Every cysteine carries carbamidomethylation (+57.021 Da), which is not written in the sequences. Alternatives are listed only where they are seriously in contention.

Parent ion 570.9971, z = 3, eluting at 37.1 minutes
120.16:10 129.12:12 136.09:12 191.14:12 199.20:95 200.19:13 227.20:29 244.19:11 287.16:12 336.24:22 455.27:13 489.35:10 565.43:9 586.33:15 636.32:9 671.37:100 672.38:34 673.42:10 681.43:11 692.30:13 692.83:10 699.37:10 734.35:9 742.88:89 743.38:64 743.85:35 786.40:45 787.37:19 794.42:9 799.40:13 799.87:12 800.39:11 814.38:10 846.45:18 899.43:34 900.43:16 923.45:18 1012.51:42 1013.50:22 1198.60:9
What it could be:
1) IITGQSVLIDPSSRPK 99%
Mods: none; Chemical formula: C75H131N21O24; Theoretical neutral mass: 1709.9676 Da; Precursor mass error: +1.1 ppm; Bonds covered: 9 of 15; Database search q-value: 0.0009; Observed mass: 1709.969 Da
Explained peaks:
m/z 671.37: y6
m/z 199.20: a2
m/z 742.88: y14^2
m/z 786.40: y7
m/z 1012.51: y9
m/z 672.38: y6+i
m/z 899.43: y8
m/z 227.20: b2
m/z 336.24: y6^2
m/z 1013.50: y9+i
m/z 787.37: y7+i
m/z 900.43: y8+i
m/z 799.40: y15^2
m/z 692.30: y13^2
m/z 129.12: y1-18
m/z 681.43: b7-18
m/z 244.19: y2
m/z 699.37: b7
m/z 1198.60: y11

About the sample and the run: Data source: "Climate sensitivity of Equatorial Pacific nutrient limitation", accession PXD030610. Protease for the digest: trypsin. Note that the data were acquired on Orbitrap Fusion with HCD fragmentation. Expect fragment mass errors of up to 0.5 m/z.